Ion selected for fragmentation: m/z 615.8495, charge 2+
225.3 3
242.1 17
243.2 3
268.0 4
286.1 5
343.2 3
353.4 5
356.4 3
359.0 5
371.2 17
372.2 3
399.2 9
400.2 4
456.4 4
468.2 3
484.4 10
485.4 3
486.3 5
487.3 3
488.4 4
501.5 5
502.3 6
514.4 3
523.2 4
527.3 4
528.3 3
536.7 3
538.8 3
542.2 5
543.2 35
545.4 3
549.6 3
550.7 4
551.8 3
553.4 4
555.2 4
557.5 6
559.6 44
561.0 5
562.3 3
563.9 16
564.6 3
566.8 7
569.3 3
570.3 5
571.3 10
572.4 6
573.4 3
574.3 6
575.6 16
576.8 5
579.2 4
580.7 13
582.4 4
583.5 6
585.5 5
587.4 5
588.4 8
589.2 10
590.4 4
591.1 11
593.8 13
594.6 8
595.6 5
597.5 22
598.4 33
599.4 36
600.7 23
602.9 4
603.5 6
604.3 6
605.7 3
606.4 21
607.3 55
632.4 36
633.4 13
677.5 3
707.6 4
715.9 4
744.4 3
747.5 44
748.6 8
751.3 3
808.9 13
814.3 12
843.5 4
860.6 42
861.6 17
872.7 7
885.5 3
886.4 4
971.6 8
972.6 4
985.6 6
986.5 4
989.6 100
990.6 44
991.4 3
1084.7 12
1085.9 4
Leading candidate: LKEIDGSEIVK [99%]
Modified residues: none; Precursor error: -1.8 ppm; Measured neutral mass: 1229.684 Da
Fragment ions: y4 (488.4); y6 (632.4); y7 (747.5); y8 (860.6); y9 (989.6); y10 2+ (559.6); b2 (242.1); b3 (371.2); b4 (484.4); b5 (599.4); b8 (872.7); b9 (985.6); b10 (1084.7); y8-NH3 (843.5); y9-H2O (971.6); b2-NH3 (225.3); b3-H2O (353.4); b5-NH3 (582.4); a4 (456.4); precursor-H2O 2+ (607.3); b3 13C (372.2); b4 13C (485.4); y6 13C (633.4); y7 13C (748.6); y8 13C (861.6); b9 13C (986.5); y9 13C (990.6)

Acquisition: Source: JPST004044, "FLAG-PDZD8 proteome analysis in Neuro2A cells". Sample origin: Mus musculus. Experimental condition: strain: Neuro2A; material: cells; extract: FLAG immunoprecipitate. Peptides were generated by digestion with trypsin. Spectra were acquired on LTQ Orbitrap. Fragments were measured at unit resolution, so match them within 0.5 m/z.